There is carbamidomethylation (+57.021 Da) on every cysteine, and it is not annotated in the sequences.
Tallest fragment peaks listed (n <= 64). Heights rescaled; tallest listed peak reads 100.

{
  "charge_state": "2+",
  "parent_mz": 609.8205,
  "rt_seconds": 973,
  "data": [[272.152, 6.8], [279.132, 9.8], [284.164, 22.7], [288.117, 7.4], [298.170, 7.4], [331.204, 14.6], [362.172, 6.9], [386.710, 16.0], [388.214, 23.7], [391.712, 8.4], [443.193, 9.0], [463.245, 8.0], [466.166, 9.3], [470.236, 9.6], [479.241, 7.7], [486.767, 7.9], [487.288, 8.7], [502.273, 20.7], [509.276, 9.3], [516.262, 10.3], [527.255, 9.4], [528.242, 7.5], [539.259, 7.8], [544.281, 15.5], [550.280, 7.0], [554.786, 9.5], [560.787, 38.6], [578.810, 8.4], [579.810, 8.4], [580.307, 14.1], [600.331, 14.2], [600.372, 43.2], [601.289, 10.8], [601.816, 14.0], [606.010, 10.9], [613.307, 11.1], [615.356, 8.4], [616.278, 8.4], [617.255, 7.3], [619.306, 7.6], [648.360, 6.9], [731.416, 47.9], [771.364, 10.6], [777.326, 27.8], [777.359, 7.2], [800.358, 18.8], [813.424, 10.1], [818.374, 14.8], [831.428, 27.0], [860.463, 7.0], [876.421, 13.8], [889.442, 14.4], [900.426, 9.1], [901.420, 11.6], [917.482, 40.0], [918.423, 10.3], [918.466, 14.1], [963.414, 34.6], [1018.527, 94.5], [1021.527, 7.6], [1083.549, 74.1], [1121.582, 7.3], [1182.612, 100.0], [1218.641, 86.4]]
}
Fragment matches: 331.204 -> y3; 388.214 -> y4; 487.288 -> y5; 600.372 -> y6; 731.416 -> y7; 860.463 -> y8; 917.482 -> y9; 1018.527 -> y10; 831.428 -> b8; 284.164 -> b3-H2O; 813.424 -> b8-H2O; 1218.641 -> parent
Candidate peptides:
- VTTGEMLVGPSK (prob. 65%)
- VTTGEMIVGPSK (prob. 35%)
I/L variants: identical fragment masses.

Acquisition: Biological source: Nicotiana benthamiana. The study searches for host protein partners of the beet necrotic yellow vein virus silencing suppressor p14 in Nicotiana benthamiana leaves. Partners were captured by anti-Flag immunoprecipitation of transiently expressed Flag-p14 (against untagged p14) and by TurboID proximity labelling of TurboID-EYFP-p14 (against TurboID-EYFP), three biological replicates per construct, followed by LC-MS/MS. Recorded for this sample: material: leaf; treatment: TurboID-EYFP-p14 (bait); extract: streptavidin enrichment of biotinylated proteins; dose: 200 µM biotin; time: 40 h post-infiltration plus 6 h biotin; method: timsTOF Pro 2, DDA. Cleavage enzyme: trypsin.